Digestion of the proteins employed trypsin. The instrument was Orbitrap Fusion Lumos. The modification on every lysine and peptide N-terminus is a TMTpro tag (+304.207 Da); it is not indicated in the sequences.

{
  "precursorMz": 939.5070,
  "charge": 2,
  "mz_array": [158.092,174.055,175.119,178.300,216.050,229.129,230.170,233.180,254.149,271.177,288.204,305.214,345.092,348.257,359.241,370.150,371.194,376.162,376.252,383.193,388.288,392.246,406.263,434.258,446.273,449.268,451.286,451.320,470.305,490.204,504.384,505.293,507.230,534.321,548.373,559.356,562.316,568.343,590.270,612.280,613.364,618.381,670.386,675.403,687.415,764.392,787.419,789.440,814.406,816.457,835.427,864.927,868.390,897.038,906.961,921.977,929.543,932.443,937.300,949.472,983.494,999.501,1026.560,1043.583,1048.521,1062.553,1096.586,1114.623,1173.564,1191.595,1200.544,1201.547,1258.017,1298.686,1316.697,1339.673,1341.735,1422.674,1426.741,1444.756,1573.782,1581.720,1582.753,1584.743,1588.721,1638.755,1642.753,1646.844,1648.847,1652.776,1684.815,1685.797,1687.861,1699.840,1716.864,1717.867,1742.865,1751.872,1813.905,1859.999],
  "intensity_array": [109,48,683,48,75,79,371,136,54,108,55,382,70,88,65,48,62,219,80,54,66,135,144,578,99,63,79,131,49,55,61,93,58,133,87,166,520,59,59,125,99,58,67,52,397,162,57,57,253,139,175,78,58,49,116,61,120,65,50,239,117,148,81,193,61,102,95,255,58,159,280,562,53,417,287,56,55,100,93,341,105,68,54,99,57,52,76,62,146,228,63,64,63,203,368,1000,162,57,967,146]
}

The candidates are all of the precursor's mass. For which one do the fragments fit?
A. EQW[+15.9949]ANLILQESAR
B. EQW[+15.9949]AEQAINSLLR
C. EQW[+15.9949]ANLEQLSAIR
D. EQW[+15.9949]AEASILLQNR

Answer: C

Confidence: fairly confident, 90%
What each peak is:
y1-NH3: 158.09
y1: 175.12
y2-NH3: 271.18
y2: 288.20
intact tag: 305.21
y3: 359.24
LEQ internal: 371.19
a1: 406.26
b1: 434.26
y4: 446.27
a2: 534.32
y5: 559.36
b2: 562.32
y6-NH3: 670.39
y6: 687.42
b3: 764.39
y7: 816.46
b4: 835.43
y8: 929.54
b5-NH3: 932.44
b5: 949.47
y9-NH3: 1026.56
y9: 1043.58
b6: 1062.55
y10: 1114.62
b7: 1191.60
y11-H2O: 1298.69
y11: 1316.70
y12-H2O: 1426.74
y12: 1444.76
b11-NH3: 1573.78